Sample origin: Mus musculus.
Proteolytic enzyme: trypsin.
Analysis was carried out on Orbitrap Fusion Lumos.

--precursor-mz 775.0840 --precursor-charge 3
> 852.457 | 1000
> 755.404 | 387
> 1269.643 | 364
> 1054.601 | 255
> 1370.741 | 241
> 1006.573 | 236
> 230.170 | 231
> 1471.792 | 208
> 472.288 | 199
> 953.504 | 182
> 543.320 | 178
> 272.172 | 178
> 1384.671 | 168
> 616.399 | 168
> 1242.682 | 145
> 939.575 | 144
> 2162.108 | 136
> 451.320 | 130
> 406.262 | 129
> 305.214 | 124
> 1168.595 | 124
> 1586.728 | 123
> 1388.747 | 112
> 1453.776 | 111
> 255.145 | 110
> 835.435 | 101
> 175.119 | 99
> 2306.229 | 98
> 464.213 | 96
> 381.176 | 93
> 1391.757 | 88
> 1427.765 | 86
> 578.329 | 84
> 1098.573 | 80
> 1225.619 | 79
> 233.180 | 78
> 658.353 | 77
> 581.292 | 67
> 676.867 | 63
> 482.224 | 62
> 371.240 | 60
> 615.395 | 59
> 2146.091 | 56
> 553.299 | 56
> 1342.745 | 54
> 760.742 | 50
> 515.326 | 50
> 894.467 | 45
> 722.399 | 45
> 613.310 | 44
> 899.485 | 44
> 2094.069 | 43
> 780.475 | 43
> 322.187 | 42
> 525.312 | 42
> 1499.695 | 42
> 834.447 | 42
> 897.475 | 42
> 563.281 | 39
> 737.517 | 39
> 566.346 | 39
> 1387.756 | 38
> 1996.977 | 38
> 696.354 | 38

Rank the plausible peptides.
(+304.21)-K(+304.21)SN(+0.98)DTSQTPPGETVPR (prob. 0.99)

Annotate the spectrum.
852.457  y8+
755.404  y7+
1269.643  y12+
1054.601  b4+
1370.741  b7+
1471.792  b8+
472.288  y4+
953.504  y9+
272.172  y2+
1384.671  y13+
1242.682  b6+
939.575  b3+
305.214  cleaved tag
1168.595  y11+
1586.728  y15+
1453.776  b8-H2O+
255.145  y2-NH3+
835.435  y8-NH3+
175.119  y1+
381.176  int(PPGE)
578.329  b5++
658.353  y6+
581.292  int(PPGETV)
676.867  b7-H2O++
482.224  int(PPGET)
371.240  y3+
1342.745  a7+
1499.695  y14+
834.447  y8-H2O+
737.517  b1+

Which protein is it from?
Calpastatin (Cast, P51125), residues 472 to 487.